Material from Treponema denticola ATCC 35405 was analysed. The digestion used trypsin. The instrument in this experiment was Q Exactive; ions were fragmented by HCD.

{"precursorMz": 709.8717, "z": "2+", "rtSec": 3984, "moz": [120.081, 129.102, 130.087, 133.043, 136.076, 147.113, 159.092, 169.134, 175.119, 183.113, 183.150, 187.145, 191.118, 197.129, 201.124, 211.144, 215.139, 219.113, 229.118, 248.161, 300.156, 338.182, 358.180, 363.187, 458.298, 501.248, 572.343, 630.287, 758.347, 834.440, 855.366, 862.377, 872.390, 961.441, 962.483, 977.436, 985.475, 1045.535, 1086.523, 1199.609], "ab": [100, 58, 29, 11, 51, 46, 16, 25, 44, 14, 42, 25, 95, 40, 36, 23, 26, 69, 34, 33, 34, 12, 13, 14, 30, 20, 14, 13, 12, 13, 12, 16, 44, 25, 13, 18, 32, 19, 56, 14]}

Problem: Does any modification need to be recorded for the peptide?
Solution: The answer is yes: oxidation on M4.

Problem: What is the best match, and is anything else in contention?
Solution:
* VPLM[+15.9949]QFDNPLTK (0.99)

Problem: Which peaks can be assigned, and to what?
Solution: 147.113 is y1; 248.161 is y2; 458.298 is y4; 572.343 is y5; 834.440 is y7; 197.129 is b2; 961.441 is b8; 129.102 is y1-H2O; 130.087 is y1-NH3; 1045.535 is y9-CH4SO; 169.134 is a2; 358.180 is internal PLM[+15.9949]; 120.081 is imm. F

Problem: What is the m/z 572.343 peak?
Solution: m/z 572.343 is due to y5, that is, the last 5 residues (NPLTK), charge 1+.

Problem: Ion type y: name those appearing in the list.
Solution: y1, y2, y4, y5 and y7.

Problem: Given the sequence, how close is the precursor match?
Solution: Since the calculated m/z is 709.8710, the error works out to +0.9 ppm.

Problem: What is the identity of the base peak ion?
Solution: m/z 120.081, ion imm. F, the immonium ion of phenylalanine.